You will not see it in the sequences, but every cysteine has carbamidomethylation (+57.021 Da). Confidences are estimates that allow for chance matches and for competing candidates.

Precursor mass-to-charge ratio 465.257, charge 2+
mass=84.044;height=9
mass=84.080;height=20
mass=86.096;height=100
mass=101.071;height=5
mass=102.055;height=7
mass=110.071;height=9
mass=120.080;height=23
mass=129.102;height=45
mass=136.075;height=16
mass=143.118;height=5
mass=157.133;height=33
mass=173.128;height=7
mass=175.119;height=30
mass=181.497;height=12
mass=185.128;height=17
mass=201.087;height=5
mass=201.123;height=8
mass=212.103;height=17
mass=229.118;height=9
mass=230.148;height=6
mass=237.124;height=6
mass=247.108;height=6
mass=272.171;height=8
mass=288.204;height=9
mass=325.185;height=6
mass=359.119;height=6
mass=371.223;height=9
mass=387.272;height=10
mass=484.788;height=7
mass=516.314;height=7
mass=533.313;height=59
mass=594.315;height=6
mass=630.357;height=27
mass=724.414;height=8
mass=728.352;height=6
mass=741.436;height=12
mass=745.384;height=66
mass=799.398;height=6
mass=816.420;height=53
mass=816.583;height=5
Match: LADNEVLR, 99%
Mods: none | Chemical formula: C39H68N12O14 | Backbone bonds with an ion: 7 of 7 | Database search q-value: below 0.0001 | From protein: U3 small nucleolar RNA-associated protein 6 protein (TGME49_253520, S8GIZ1) | Precursor neutral mass: 928.499 Da
Assigned peaks: {"175.119": "y1 +R", "288.204": "y2 +L", "387.272": "y3 +V", "516.314": "y4 +E", "630.357": "y5 +N", "745.384": "y6 +D", "816.420": "y7 +A", "185.128": "b2 +LA", "728.352": "y6-NH3", "799.398": "y7-NH3", "157.133": "a2", "201.123": "int(EV-CO)", "229.118": "int(EV)", "359.119": "int(DNE)", "84.044": "immonium E-H2O", "86.096": "immonium L/I", "102.055": "immonium E"}

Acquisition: This one is from Toxoplasma gondii ME49. Experimental condition: strain: ME49; extract: in-gel tryptic digest. Proteolytic enzyme: trypsin. For these measurements the instrument was Orbitrap Eclipse.